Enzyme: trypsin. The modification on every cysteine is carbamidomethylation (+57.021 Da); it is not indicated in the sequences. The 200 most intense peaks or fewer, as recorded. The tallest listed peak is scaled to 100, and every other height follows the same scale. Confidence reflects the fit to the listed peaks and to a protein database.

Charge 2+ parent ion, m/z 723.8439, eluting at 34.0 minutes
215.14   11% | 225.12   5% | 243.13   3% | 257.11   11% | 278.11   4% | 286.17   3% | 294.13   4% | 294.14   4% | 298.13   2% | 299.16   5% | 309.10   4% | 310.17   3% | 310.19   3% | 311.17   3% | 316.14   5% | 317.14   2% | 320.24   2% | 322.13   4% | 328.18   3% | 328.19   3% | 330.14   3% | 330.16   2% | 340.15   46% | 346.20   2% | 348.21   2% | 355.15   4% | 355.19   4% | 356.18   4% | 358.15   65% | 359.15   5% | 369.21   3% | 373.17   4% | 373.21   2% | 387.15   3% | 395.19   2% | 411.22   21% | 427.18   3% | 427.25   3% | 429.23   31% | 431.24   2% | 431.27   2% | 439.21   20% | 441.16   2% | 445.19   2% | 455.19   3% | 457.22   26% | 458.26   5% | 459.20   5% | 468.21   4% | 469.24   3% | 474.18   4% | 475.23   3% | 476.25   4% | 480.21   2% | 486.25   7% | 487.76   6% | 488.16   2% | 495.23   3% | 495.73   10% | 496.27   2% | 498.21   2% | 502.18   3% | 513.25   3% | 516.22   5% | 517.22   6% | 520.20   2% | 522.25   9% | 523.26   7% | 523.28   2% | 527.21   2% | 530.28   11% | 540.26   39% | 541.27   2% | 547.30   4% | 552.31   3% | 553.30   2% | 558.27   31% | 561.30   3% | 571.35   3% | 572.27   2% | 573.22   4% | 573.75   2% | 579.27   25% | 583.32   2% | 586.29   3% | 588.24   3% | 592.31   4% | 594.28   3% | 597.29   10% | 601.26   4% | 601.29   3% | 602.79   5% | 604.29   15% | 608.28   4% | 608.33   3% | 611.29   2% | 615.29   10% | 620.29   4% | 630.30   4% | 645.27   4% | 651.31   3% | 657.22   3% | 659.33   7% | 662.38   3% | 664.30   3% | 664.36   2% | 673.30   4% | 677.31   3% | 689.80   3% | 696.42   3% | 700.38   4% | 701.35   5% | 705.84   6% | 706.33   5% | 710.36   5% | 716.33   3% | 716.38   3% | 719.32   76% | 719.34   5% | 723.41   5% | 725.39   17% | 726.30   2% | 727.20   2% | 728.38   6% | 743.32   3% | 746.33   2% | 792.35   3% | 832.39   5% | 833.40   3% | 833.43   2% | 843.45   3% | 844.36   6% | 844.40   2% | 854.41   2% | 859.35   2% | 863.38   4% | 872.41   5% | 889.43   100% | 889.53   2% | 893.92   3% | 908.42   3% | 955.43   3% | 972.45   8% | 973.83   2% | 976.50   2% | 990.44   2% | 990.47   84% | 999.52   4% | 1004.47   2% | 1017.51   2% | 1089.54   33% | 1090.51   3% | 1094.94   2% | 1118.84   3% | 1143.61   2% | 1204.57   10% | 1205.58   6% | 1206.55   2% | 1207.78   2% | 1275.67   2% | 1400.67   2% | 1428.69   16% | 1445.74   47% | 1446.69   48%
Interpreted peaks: 346.20 is y3, 604.29 is y5, 719.32 is y6, 832.39 is y7, 889.43 is y8, 990.47 is y9, 495.73 is y9^2+, 1089.54 is y10, 1204.57 is y11, 602.79 is y11^2+, 659.33 is y12^2+, 358.15 is b3, 457.22 is b4, 558.27 is b5, 615.29 is b6, 728.38 is b7, 972.45 is b9, 586.29 is y5-18, 872.41 is y8-17, 594.28 is y11-17^2+, 225.12 is b2-18, 340.15 is b3-18, 439.21 is b4-18, 540.26 is b5-18, 597.29 is b6-18, 710.36 is b7-18, 215.14 is a2, 330.16 is a3, 530.28 is a5, 1446.69 is parent, 373.17 is int(DVTG), 387.15 is int(EEQ), 502.18 is int(DEEQ), 833.40 is y7 13C, 1205.58 is y11 13C
Putative peptide: ELDVTGLDEEQAK, probability 99%
Molecular formula: C60H99N15O26
Mass error: -10.6 ppm
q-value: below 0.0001
Neutral mass: 1445.673 Da